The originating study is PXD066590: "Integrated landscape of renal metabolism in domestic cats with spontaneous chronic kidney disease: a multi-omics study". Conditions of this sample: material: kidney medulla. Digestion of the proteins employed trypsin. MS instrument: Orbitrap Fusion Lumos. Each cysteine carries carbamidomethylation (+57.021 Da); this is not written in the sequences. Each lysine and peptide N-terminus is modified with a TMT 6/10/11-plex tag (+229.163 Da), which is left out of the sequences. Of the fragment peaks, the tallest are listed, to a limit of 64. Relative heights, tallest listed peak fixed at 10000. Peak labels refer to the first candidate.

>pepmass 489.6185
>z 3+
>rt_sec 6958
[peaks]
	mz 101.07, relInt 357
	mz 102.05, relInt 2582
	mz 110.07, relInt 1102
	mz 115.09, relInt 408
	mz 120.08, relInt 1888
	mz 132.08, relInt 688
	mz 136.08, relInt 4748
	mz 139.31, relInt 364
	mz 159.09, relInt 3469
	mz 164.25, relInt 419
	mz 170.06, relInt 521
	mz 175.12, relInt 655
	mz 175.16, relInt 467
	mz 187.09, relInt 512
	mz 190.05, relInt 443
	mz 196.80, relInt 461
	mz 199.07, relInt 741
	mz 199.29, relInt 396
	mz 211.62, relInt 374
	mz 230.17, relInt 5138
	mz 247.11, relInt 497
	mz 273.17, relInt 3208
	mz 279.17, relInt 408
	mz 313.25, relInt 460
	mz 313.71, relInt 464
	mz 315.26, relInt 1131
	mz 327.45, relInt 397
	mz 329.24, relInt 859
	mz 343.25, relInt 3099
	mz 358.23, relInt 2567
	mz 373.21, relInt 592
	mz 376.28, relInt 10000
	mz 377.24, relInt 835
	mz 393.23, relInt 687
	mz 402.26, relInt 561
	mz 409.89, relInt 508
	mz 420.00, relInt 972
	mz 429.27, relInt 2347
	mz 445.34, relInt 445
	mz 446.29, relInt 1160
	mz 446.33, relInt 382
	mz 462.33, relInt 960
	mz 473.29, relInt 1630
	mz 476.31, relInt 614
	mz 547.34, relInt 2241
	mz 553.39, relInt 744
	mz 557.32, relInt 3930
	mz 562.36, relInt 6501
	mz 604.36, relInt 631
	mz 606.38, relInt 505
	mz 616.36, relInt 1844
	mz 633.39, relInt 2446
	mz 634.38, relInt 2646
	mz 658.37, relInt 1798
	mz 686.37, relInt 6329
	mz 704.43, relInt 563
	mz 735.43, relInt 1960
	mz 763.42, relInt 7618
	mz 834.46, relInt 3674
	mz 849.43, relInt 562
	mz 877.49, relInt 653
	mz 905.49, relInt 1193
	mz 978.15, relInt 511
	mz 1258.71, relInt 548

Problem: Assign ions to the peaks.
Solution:
y1 +K	376.28
y2 +W	562.36
y3 +A	633.39
y4 +A	704.43
b1 +I	343.25
b3 +FG	547.34
b4 +S	634.38
b5 +E	763.42
b6 +A	834.46
b7 +A	905.49
y2-NH3++	273.17
b4-H2O	616.36
a1	315.26
a2	462.33
a4	606.38
a5	735.43
a7	877.49
imm(E)	102.05
imm(F)	120.08
imm(W)	159.09
intact tag	230.17

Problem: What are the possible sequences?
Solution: IFGSEAAWK, probability 0.99

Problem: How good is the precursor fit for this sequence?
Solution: m/z calculated: 489.6184. Resulting error: +0.1 ppm.

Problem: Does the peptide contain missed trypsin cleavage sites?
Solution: None.

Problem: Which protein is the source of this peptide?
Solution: Very long-chain specific acyl-CoA dehydrogenase, mitochondrial (ACADVL, A0ABI7XMS7), residues 420 to 428.